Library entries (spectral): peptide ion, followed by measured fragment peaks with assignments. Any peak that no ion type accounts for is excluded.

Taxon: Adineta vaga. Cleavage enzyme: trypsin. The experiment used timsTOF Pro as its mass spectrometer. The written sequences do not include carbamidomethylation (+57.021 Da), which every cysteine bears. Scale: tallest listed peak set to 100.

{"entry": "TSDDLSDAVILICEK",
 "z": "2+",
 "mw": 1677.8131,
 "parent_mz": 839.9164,
 "x": [419.143,436.189,549.271,662.356,775.444,874.507,1060.570,1147.605],
 "abundance": [86,66,95,90,100,76,73,65],
 "ann": ["b4","y3","y4","y5","y6","y7","y9","y10"]}
Certainty: very high, 99%

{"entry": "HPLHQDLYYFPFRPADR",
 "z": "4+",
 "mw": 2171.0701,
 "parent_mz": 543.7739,
 "x": [251.151,266.126,330.192,348.203,364.680,381.154,421.216,458.241,476.263,494.239,503.264,584.801,591.293,608.967,666.333,684.343,722.875,728.345,744.382,780.384,841.433,844.416,912.941,988.505],
 "abundance": [13,25,28,15,39,28,13,40,16,24,27,67,43,54,100,21,63,14,24,49,60,34,19,26],
 "ann": ["internal LH","internal HQ","b3-H2O","b3","b6^2","internal HQD","b7^2","y4","internal PLHQ","b8-NH3^2","y8^2","y9^2","internal PLHQD","y14^3","y10^2","internal PFRPAD","y11^2","b6","y6-NH3","y12^2","b7","y13^2","y14^2","y8-NH3"]}
Certainty: very high, 99%

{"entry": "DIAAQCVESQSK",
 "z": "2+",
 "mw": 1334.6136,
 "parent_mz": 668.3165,
 "x": [201.124,229.118,300.154,371.186,449.239,474.218,499.256,578.281,659.284,677.346,819.382,837.378,948.412,965.438,1036.471,1107.504],
 "abundance": [16,20,25,7,31,14,8,43,19,34,20,100,11,48,36,45],
 "ann": ["a2","b2","b3","b4","y4","y8-H2O^2","b5","y5","b6","y6","y7-H2O","y7","y8-NH3","y8","y9","y10"]}
Certainty: very high, 99%